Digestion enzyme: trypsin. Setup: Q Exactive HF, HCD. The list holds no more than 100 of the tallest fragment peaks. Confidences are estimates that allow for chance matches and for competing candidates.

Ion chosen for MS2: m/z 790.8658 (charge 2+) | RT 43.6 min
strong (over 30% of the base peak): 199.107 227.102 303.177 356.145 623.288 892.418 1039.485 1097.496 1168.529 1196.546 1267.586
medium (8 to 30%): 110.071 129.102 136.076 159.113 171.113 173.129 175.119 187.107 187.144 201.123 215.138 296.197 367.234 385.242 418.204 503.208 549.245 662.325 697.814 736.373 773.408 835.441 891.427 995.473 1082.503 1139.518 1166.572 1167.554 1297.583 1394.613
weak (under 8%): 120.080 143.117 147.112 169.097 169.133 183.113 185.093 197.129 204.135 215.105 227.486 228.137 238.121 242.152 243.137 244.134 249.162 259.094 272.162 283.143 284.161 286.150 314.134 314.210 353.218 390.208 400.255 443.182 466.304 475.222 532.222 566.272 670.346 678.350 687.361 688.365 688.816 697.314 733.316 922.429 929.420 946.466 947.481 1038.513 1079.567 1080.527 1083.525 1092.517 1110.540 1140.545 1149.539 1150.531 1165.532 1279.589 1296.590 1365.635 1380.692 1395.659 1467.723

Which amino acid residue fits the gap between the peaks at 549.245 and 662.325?
A difference of 113.080 is observed; it matches leucine or isoleucine (L/I), residue mass 113.084.

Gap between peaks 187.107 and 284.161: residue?
The residue mass of proline (P) is 97.053, which matches the gap of 97.054.

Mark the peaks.
Imm-F (120.080), a2 (159.113), b2-H2O (169.097), y1 (175.119), b2 (187.107), b3 (284.161), y2-NH3 (286.150), y2 (303.177), SPE internal (314.134), PEE internal (356.145), y3 (418.204), TEIM internal (475.222), y4-NH3 (532.222), y4 (549.245), y5 (662.325), y11-H2O 2+ (688.816), y11 2+ (697.814), y7 (892.418), y8 (1039.485), y9 (1168.529), y11 (1394.613)

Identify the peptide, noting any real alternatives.
VSPEEFTEIMN(deam)QR
Certainty: high
Other contenders: none close